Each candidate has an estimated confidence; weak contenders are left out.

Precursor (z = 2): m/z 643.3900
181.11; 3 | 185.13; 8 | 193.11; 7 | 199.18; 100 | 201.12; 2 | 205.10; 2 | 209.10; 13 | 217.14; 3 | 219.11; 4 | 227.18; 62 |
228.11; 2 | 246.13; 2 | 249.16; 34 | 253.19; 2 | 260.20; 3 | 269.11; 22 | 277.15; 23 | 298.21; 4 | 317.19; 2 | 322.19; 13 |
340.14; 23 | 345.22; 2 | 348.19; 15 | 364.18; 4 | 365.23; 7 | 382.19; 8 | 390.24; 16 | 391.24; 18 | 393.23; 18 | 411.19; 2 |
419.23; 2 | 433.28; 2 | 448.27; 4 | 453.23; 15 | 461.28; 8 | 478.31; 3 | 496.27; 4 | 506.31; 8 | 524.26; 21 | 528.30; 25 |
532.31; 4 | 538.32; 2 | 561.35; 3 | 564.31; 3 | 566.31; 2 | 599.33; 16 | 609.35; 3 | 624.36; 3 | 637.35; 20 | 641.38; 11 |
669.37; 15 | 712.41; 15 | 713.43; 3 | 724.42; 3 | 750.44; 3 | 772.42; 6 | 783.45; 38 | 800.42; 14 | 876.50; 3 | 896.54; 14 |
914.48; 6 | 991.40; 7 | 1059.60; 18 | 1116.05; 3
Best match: LIYLALAHMIK - 0.99
Mods: none
Formula: C62H104N14O13S
Monoisotopic mass: 1284.7628 Da
Precursor mass error: +2.1 ppm
Bond coverage: 8 of 10
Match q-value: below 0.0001
Peak identities: 181.11 [AH-CO internal]; 185.13 [LA internal]; 199.18 [a2+]; 209.10 [AH internal]; 227.18 [b2+]; 249.16 [IY-CO internal]; 260.20 [y2+]; 269.11 [HM internal]; 277.15 [IY internal]; 298.21 [LAL internal]; 322.19 [LAH internal]; 340.14 [AHM internal]; 348.19 [YLA internal]; 382.19 [HMI internal]; 390.24 [b3+]; 391.24 [y3+]; 393.23 [ALAH internal]; 448.27 [b8++]; 453.23 [LAHM internal]; 461.28 [IYLA internal]; 528.30 [y4+]; 599.33 [y5+]; 712.41 [y6+]; 783.45 [y7+]; 896.54 [y8+]; 1059.60 [y9+]

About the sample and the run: Proteolysis: trypsin. MS instrument: Q Exactive | fragmentation: HCD.